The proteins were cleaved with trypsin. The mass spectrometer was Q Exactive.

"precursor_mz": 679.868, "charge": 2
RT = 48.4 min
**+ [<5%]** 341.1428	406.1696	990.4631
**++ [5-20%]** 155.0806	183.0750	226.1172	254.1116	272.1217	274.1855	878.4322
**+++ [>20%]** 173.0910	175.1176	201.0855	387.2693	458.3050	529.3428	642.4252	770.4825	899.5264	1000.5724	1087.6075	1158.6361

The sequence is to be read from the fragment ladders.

The precursor at m/z 679.868, charge 2+, has a neutral mass of 1357.721 Da.

y series, C-terminal residue first, counted from water plus a proton (19.018):
y1 175.1176: +156.0998 = R
y2 274.1855: +99.0679 = V
y3 387.2693: +113.0838 = L/I
y4 458.3050: +71.0357 = A
y5 529.3428: +71.0378 = A
y6 642.4252: +113.0824 = L/I
y7 770.4825: +128.0573 = Q
y8 899.5264: +129.0439 = E
y9 1000.5724: +101.0460 = T
y10 1087.6075: +87.0351 = S
y11 1158.6361: +71.0286 = A
Difference between MH+ and the last y ion: 200.09 = a gap that may be A + E (this step gives no order)

b ladder, starting at 1.007 for a proton, read from the N-terminus:
b2 201.0855: +200.0782 = a gap that may be A + E (this step gives no order)
b3 272.1217: +71.0362 = A

So far the sequence reads [200.0782 Da]ASTEQLAALVR, with masses in place of the unread parts. Read L as L or I.

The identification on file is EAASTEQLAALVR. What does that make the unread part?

EA weighs 200.080, for the gap of 200.0782.
Total: 1357.720 Da calculated, 1357.721 Da from the precursor.

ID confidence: 0.99
Matched peaks:
173.0910: a2
175.1176: y1
183.0750: b2-H2O
201.0855: b2
254.1116: b3-H2O
272.1217: b3
274.1855: y2
341.1428: b4-H2O
387.2693: y3
458.3050: y4
529.3428: y5
642.4252: y6
770.4825: y7
899.5264: y8
1000.5724: y9
1087.6075: y10
1158.6361: y11